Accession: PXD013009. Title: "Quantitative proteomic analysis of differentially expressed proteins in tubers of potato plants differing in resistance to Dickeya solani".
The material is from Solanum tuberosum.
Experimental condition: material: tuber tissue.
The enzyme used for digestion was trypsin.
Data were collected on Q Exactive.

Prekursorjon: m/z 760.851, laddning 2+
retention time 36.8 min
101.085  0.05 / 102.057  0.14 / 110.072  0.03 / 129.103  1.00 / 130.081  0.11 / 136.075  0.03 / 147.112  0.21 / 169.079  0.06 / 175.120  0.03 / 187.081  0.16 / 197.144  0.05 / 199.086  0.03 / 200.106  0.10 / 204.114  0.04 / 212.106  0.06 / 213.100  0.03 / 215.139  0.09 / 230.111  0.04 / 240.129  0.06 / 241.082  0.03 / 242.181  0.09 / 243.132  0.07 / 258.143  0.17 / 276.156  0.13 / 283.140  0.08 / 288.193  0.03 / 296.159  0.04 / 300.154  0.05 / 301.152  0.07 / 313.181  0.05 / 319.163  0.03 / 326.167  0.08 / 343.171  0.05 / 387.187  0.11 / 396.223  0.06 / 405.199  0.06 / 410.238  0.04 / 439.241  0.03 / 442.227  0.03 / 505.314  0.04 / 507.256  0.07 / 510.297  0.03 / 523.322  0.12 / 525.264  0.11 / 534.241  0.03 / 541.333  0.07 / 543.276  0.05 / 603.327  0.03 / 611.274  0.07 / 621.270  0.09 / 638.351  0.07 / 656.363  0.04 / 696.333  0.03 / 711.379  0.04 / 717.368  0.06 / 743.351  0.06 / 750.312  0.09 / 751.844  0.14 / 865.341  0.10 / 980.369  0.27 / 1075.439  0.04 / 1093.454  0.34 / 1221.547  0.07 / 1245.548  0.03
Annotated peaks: 102.057 a1, 129.103 y1-H2O, 147.112 y1, 258.143 y2-H2O, 276.156 y2, 300.154 b3, 387.187 y3-H2O, 405.199 y3, 410.238 b4-H2O, 523.322 b5-H2O, 534.241 y4, 541.333 b5, 611.274 y10 2+, 621.270 y5, 638.351 b6-H2O, 656.363 b6, 696.333 y12 2+, 750.312 y6, 751.844 p-H2O 2+, 865.341 y7, 980.369 y8, 1075.439 y9-H2O, 1093.454 y9, 1221.547 y10, 1245.548 b11
Putative peptide: EGLKLDDESEEEK, probability 99%
Mods: none
Elemental formula: C62H101N15O29
Calculated mass: 1519.6890 Da
Cleavages seen: 11 of 12
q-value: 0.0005
Observed mass: 1519.687 Da